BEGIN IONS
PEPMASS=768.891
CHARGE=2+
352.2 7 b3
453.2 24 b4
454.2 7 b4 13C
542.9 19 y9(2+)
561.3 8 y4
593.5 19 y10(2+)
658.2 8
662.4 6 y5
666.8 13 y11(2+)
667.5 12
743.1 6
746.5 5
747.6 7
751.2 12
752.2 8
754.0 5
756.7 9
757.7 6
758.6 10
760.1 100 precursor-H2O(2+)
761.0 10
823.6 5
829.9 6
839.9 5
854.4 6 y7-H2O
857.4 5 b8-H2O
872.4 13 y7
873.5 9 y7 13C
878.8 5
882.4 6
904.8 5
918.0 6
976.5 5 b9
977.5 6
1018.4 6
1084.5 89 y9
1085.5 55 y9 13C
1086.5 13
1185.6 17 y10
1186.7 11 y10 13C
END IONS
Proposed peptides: {"GFFTPDPLTWLDK": "almost certain, 99%"}
Bond coverage: 6 of 12
Measured neutral mass: 1535.767 Da
Residues the ladder does not order: G1-F2, P5-D6, P7-L8, W10-K13

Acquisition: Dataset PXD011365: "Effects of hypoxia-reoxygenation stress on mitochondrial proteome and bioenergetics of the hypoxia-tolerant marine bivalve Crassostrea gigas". This sample is of Magallana gigas origin. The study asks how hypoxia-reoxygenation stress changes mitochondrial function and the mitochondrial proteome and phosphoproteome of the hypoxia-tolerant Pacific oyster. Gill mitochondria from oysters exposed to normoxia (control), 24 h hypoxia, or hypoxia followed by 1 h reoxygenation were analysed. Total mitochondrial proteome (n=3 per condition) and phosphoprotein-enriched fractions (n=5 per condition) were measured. Experimental condition: material: gill mitochondria; extract: phosphoprotein-enriched mitochondrial proteins. Peptides were produced with trypsin as the protease. Fragment tolerance: 0.5 m/z.